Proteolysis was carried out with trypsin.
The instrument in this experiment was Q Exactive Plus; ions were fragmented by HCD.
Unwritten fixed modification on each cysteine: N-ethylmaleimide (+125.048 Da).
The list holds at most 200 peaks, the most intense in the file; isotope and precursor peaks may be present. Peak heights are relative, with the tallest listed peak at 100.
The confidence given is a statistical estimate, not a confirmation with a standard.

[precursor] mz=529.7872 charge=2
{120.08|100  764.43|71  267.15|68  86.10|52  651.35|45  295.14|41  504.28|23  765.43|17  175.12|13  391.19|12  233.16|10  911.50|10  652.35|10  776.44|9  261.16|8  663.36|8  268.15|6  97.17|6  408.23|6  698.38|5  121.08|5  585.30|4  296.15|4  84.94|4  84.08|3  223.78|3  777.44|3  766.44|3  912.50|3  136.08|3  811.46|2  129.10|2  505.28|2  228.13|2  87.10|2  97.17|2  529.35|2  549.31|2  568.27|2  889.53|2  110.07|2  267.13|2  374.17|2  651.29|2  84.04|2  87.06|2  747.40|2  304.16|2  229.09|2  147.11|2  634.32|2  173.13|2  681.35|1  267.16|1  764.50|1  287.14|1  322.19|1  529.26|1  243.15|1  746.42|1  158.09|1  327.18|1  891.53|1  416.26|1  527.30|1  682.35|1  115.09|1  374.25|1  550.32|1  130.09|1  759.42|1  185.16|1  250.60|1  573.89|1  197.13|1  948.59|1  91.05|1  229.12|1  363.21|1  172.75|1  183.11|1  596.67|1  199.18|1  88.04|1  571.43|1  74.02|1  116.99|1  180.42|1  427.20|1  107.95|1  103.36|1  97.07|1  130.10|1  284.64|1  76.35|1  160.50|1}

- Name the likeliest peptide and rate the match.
  FFLFLSER (99%)

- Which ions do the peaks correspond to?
  84.04 is immonium E-H2O, 86.10 is immonium L/I, 87.10 is immonium L/I iso1, 120.08 is immonium F, 121.08 is immonium F iso1, 158.09 is y1-NH3, 175.12 is y1, 233.16 is int(FL-CO), 261.16 is int(FL), 267.15 is a2, 268.15 is a2 iso1, 287.14 is y2-NH3, 295.14 is b2, 296.15 is b2 iso1, 304.16 is y2, 374.17 is y3-NH3, 374.25 is int(LFL), 391.19 is y3, 408.23 is b3, 504.28 is y4, 505.28 is y4 iso1, 634.32 is y5-NH3, 651.35 is y5, 652.35 is y5 iso1, 746.42 is y6-H2O, 747.40 is y6-NH3, 764.43 is y6, 765.43 is y6 iso1, 766.44 is y6 iso2, 911.50 is y7, 912.50 is y7 iso1
Probable second peptide in the scan: NKLDNLLINNLFR, charge 3, m/z 529.64; its peaks: 243.15 is b2, 322.19 is y2, 549.31 is y4, 585.30 is b5, 663.36 is y5, 698.38 is b6, 776.44 is y6, 811.46 is b7, 889.53 is y7